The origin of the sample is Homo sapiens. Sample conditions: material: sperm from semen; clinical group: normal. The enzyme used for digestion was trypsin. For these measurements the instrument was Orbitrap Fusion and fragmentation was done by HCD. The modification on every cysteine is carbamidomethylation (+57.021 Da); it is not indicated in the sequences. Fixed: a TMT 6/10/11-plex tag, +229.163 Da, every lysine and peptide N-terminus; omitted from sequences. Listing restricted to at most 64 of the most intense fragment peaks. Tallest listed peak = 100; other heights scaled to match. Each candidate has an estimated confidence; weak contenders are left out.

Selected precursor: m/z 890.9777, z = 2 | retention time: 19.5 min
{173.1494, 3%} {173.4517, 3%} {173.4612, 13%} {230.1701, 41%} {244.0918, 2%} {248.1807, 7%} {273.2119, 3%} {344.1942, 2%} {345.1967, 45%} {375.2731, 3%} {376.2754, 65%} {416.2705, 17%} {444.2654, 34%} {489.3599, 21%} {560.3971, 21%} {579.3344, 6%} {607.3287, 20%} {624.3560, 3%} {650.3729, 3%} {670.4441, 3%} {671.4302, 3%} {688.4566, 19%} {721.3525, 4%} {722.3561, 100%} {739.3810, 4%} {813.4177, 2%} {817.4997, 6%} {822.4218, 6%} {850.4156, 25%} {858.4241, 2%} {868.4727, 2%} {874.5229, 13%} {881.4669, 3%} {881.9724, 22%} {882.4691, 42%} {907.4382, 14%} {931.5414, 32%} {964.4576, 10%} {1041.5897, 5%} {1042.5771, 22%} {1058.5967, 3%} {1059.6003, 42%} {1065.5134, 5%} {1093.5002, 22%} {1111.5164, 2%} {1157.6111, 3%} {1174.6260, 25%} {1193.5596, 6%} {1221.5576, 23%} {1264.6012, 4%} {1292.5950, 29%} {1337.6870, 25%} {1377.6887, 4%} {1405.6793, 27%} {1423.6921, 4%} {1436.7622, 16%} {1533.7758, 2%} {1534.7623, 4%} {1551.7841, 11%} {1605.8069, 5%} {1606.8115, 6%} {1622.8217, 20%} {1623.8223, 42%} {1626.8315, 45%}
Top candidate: DVYDQGGEQAIK 0.99
Modifications: only the fixed ones; Molecular formula: C72[13C]8H127N17[15N]2O26; Calculated mass: 1779.9409 Da; Error: -0.0 ppm; Bonds covered: 11 of 11; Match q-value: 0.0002; Protein: DnaJ homolog subfamily A member 4 (DNAJA4, Q8WW22); Position in protein: 62-73; Species: Homo sapiens; Neutral mass: 1779.941 Da; Residues whose order the peaks leave open: none
Explained peaks:
ion	m/z
y1+	376.2754
y2+	489.3599
y3+	560.3971
y4+	688.4566
y5+	817.4997
y6+	874.5229
y7+	931.5414
y8+	1059.6003
y9+	1174.6260
y10+	1337.6870
y11+	1436.7622
b1+	345.1967
b2+	444.2654
b3+	607.3287
b4+	722.3561
b5+	850.4156
b6+	907.4382
b7+	964.4576
b8+	1093.5002
b9+	1221.5576
b10+	1292.5950
b11+	1405.6793
y4-H2O+	670.4441
y4-NH3+	671.4302
y8-H2O+	1041.5897
y8-NH3+	1042.5771
a2+	416.2705
a3+	579.3344
a5+	822.4218
a9+	1193.5596
a10+	1264.6012
a11+	1377.6887
parent-H2O++	881.9724
parent-NH3++	882.4691
internal-DQ	244.0918
tag ion	230.1701